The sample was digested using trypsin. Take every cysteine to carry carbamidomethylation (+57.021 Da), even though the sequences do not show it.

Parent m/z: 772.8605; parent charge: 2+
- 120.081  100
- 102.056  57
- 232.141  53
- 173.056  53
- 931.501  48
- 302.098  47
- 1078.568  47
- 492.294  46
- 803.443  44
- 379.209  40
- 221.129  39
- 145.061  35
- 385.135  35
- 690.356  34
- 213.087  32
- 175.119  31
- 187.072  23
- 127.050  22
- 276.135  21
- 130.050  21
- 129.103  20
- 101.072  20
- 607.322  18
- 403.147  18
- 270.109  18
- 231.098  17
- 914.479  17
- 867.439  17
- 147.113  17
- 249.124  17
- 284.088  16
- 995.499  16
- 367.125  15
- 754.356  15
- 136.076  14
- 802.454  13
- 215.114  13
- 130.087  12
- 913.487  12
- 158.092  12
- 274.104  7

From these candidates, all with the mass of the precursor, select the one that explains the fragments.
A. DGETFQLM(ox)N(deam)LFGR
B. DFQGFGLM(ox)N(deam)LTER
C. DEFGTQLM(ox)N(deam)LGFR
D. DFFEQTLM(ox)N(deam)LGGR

A, that is, DGETFQLM(ox)N(deam)LFGR.

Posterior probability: 99%
Marked peaks: imm(Q) at 101.072, imm(E) at 102.056, imm(F) at 120.081, a2 at 145.061, y1-NH3 at 158.092, b2 at 173.056, y1 at 175.119, int GE at 187.072, int ET-H2O at 213.087, y2-NH3 at 215.114, int TF-CO at 221.129, int ET at 231.098, y2 at 232.141, int TF at 249.124, a3 at 274.104, int FQ at 276.135, b3-H2O at 284.088, b3 at 302.098, y3 at 379.209, b4-H2O at 385.135, b4 at 403.147, y4 at 492.294, y5 at 607.322, y6-CH4SO at 690.356, y6 at 754.356, y7-CH4SO at 803.443, y7 at 867.439, y8-CH4SO at 931.501, y8 at 995.499, y9-CH4SO at 1078.568